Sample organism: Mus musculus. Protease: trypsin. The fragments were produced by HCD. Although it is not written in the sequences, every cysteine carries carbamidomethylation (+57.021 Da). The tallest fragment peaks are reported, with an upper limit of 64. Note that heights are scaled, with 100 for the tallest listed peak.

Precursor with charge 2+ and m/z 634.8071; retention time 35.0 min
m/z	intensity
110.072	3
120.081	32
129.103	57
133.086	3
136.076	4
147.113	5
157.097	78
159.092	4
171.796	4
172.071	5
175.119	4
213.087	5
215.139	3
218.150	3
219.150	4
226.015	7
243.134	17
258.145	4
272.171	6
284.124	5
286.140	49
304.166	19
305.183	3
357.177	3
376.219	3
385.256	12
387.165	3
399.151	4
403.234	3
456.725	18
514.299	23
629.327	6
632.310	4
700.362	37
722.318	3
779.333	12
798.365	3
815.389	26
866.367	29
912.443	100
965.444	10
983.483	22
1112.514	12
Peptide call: (+43.01)-LEAPDADELPR
Reliability: 85%
Competing matches: something unlisted (confidence 15%)
PTMs: carbamylation on the N-terminus
Calculated monoisotopic mass: 1267.6044 Da
Error: -3.8 ppm
Matched intensity: 75%
Cleavages seen: 10 of 10
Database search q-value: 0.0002
Precursor neutral mass: 1267.600 Da
Annotation:
110.072	3	?
120.081	32	?
129.103	57	a1
133.086	3	?
136.076	4	?
147.113	5	?
157.097	78	b1
159.092	4	?
171.796	4	?
172.071	5	?
175.119	4	y1
213.087	5	int PD
215.139	3	int EL-CO
218.150	3	?
219.150	4	?
226.015	7	?
243.134	17	int EL
258.145	4	a2
272.171	6	y2
284.124	5	int APD
286.140	49	b2
304.166	19	?
305.183	3	?
357.177	3	b3
376.219	3	?
385.256	12	y3
387.165	3	?
399.151	4	int PDAD
403.234	3	?
456.725	18	y8²⁺
514.299	23	y4
629.327	6	y5
632.310	4	?
700.362	37	y6
722.318	3	?
779.333	12	?
798.365	3	y7-NH3
815.389	26	y7
866.367	29	?
912.443	100	y8
965.444	10	?
983.483	22	y9
1112.514	12	y10